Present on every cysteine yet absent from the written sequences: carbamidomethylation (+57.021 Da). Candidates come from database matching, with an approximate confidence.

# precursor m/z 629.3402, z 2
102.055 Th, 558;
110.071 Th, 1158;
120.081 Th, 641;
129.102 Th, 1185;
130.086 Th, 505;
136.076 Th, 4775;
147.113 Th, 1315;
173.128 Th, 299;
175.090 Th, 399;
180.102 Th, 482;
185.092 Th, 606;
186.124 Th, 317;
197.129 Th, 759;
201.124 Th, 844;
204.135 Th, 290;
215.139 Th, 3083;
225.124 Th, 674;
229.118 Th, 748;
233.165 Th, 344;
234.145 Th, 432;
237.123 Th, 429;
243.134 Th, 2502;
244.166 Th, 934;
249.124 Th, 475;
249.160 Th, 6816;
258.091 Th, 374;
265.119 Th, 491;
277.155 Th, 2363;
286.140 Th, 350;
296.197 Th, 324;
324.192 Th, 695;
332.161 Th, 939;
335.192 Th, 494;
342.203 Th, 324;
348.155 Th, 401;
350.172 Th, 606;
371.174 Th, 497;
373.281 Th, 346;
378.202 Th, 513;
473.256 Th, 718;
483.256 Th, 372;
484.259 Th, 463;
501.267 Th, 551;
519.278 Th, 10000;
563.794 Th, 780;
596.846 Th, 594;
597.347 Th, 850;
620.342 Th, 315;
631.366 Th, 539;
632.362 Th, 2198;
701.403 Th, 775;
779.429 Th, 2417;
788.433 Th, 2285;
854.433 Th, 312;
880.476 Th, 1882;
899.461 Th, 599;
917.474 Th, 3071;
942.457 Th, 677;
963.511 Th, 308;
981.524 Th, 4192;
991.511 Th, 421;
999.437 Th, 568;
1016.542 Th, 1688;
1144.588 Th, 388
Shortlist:
- LYTTFIPSTSK, 99%
Modified residues: none
Elemental formula: C59H92N12O18
Bond coverage: 9 of 10
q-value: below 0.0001
Observed mass: 1256.666 Da
Order not fixed by the main ion series: P7-S8
Peak assignments:
519.278  y5
249.160  a2
136.076  immonium Y
981.524  y9
779.429  y7
277.155  b2
632.362  y6
880.476  y8
147.113  y1
129.102  y1-H2O
332.161  TTF-H2O internal
563.794  y10-H2O^2
120.081  immonium F
350.172  TTF internal
185.092  PS internal
501.267  y5-H2O
378.202  b3
130.086  y1-NH3
335.192  y3
265.119  YT internal
249.124  TF internal
234.145  y2
237.123  YT-CO internal
1144.588  y10
286.140  PST internal
963.511  y9-H2O
Probable second peptide in the scan: ELVESAPCIIK, charge 2, m/z 629.84; its peaks: b2 243.134, b3 342.203, y3 373.281, y6 701.403, y7 788.433, y8 917.474, y9 1016.542

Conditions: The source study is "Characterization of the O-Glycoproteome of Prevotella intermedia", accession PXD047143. The biological material was derived from Prevotella intermedia ATCC 25611 = DSM 20706. Experimental condition: strain: ATCC 25611. Protease: trypsin. Which instrument? Orbitrap Fusion Lumos.